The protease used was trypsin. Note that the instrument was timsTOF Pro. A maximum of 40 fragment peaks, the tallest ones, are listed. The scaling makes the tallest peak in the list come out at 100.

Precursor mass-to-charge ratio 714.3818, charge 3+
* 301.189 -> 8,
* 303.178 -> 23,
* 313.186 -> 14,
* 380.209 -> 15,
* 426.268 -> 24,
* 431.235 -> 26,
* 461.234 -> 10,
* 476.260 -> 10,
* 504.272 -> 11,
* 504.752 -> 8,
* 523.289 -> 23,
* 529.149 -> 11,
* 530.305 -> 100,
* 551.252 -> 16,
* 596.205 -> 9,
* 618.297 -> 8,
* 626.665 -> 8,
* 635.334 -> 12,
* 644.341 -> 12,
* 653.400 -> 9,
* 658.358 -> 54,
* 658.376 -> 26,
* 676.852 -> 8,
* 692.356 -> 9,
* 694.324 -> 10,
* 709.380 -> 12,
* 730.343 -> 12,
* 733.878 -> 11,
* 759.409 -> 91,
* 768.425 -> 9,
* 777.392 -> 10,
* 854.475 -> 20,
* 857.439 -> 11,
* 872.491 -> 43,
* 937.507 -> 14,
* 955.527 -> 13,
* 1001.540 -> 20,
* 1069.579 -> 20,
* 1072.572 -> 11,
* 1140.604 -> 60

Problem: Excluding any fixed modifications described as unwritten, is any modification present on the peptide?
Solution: No, there is none to report.

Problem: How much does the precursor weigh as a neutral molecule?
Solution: The m/z less the proton mass (1.00728), all multiplied by 3, is 2140.124 Da.

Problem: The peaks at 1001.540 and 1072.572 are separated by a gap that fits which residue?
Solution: gap=71.032; residue=alanine (A); residue mass=71.037

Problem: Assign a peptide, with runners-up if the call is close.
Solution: IALQNLNSTNAELTQVQQR, firm

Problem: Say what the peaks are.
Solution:
y2 303.178
int. ALQ 313.186
y6^2+ 380.209
b4 426.268
y3 431.235
b5-17 523.289
y4 530.305
y11-18^2+ 635.334
y11^2+ 644.341
b6 653.400
y5 658.358
y6 759.409
b8 854.475
y7 872.491
b9-18 937.507
b9 955.527
y8 1001.540
b10 1069.579
y9 1072.572
b11 1140.604

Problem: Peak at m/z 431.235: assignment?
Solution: m/z 431.235 = y3; the last 3 residues (QQR), charge 1+.

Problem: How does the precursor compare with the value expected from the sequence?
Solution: The error is 0.0 ppm, given a calculated m/z of 714.3818.